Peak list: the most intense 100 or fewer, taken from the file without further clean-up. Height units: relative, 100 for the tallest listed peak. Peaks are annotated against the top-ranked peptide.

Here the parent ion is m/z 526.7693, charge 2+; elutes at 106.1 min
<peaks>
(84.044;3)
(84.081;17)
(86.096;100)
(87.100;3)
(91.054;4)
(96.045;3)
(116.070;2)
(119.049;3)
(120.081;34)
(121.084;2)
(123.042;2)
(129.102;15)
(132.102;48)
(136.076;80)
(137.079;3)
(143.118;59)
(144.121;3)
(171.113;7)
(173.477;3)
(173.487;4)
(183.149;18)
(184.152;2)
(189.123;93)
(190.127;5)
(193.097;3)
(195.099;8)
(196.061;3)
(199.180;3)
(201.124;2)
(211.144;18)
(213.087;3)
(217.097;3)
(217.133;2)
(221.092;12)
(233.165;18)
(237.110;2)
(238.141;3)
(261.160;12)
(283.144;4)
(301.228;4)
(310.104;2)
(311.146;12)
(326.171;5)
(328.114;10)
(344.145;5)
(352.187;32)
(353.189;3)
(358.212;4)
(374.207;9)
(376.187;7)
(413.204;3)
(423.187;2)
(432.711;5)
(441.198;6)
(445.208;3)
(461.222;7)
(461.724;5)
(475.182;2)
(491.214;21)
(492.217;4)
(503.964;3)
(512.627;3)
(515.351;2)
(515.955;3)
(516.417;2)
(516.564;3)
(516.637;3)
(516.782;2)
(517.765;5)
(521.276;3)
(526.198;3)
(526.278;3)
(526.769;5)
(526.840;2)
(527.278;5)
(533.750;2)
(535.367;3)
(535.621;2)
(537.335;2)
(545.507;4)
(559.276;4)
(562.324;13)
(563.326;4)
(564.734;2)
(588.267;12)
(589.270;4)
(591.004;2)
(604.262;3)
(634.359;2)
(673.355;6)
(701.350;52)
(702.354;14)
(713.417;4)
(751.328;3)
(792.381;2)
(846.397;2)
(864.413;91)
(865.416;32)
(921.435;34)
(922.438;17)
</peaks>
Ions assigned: 132.102 (y1), 189.123 (y2), 352.187 (y3), 562.324 (y5), 792.381 (y7), 261.160 (b2), 376.187 (b3), 491.214 (b4), 588.267 (b5), 701.350 (b6), 864.413 (b7), 921.435 (b8), 171.113 (y2-H2O), 846.397 (b7-H2O), 233.165 (a2), 673.355 (a6), 517.765 (parent-H2O++), 526.769 (parent++), 183.149 (int PL-CO), 193.097 (int YG-CO), 211.144 (int PL), 213.087 (int DP), 221.092 (int YG), 326.171 (int DPL), 328.114 (int DDP), 344.145 (int LDD), 374.207 (int PLY), 441.198 (int LDDP), 86.096 (L/I immonium), 120.081 (F immonium), 136.076 (Y immonium), 87.100 (L/I immonium isotope), 121.084 (F immonium isotope), 137.079 (Y immonium isotope), 184.152 (int PL-CO isotope), 190.127 (y2 isotope), 353.189 (y3 isotope), 492.217 (b4 isotope), 563.326 (y5 isotope), 589.270 (b5 isotope), 702.354 (b6 isotope), 865.416 (b7 isotope), 922.438 (b8 isotope)
Candidate peptides: {"FLDDPLYGI": 0.99}
Formula: C51H73N9O15 | Monoisotopic mass: 1051.5226 Da | Intensity explained: 76% | Cleavages seen: 7 of 8 | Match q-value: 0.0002 | From protein: Fibrous sheath-interacting protein 1 (FSIP1, Q8NA03) | Residues: 537-545 | Order not fixed by the main ion series: F1-L2

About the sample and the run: The sample was prepared from Homo sapiens. Conditions of this sample: run type: fraction series; strain: SK-N-MC expressing HLA-A*02:01; material: cells; health: Ewing sarcoma; treatment: interferon gamma; dose: 100 IU/mL; time: 24 h; extract: HLA class I peptides (bb7.2 immunoprecipitation); fraction: 4. There was no protease digestion in this experiment. Instrument and fragmentation method: Orbitrap Fusion, HCD.